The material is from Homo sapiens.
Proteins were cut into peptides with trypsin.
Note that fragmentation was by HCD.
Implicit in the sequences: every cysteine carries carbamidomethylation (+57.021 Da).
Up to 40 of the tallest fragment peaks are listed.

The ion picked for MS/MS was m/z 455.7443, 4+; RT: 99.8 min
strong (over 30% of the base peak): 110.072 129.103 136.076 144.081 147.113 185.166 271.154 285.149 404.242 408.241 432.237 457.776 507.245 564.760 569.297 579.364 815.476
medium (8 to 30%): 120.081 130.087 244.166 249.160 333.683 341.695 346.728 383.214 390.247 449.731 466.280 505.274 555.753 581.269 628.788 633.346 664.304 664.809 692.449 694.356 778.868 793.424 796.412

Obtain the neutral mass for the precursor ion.
With 1.00728 as the proton mass, (m/z − 1.00728) × 4 = 1818.948 Da.

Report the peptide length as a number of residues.
Its length is 14 residues.

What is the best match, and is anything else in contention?
#1 RQFHLTDDDLLRYK (confident, 99%)

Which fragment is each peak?
110.072 (H immonium), 569.297 (b4), 564.760 (b9 2+), 579.364 (y4), 285.149 (b4 2+), 136.076 (Y immonium), 432.237 (b3), 404.242 (y6 2+), 129.103 (y1-H2O), 507.245 (b8 2+), 147.113 (y1), 466.280 (y3), 346.728 (y5 2+), 130.087 (y1-NH3), 120.081 (F immonium), 555.753 (b9-H2O 2+), 341.695 (b5 2+), 692.449 (y5), 383.214 (b6-H2O 2+), 449.731 (b7 2+)